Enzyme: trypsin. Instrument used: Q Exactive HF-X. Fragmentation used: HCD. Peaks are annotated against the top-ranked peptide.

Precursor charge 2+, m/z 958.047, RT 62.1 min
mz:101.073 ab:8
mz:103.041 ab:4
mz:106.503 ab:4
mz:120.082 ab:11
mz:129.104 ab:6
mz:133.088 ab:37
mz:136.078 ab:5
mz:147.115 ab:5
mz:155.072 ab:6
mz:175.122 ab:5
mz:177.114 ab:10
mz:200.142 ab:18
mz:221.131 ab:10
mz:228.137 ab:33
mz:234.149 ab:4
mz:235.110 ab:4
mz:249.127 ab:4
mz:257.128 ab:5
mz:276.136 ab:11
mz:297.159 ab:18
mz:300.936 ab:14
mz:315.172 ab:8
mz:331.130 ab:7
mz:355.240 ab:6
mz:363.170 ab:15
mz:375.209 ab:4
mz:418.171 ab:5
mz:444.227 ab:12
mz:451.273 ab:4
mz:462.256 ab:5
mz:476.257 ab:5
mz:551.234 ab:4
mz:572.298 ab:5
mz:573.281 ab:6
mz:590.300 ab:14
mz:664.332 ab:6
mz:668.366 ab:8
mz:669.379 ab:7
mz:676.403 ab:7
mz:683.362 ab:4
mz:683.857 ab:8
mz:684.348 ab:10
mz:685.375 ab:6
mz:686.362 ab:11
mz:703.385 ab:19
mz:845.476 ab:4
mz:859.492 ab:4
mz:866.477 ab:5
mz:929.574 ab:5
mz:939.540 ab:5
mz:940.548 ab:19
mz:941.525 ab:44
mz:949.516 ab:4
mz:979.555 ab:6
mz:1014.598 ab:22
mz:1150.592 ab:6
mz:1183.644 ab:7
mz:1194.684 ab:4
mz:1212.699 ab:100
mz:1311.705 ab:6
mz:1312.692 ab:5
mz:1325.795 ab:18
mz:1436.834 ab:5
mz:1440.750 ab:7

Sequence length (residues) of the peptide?
It has 17 residues.

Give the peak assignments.
immonium Q (101.073); immonium F (120.082); y1-18 (129.104); y1 (147.115); a2 (200.142); b2 (228.137); y2 (234.149); int. SF (235.110); int. FQ (276.136); b3-18 (297.159); b3 (315.172); int. SFQ (363.170); b4-18 (444.227); y4 (462.256); int. LSFQ (476.257); b5-18 (572.298); b5-17 (573.281); b5 (590.300); int. PIQTLD (668.366); y6 (676.403); b6-18 (685.375); b6-17 (686.362); b6 (703.385); precursor-17^2 (949.516); y9 (1014.598); y11-18 (1194.684); y11 (1212.699); y12 (1325.795); y13-17 (1436.834)

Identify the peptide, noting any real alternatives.
#1 NLSFQLPTPIQTLDISK, probability 99%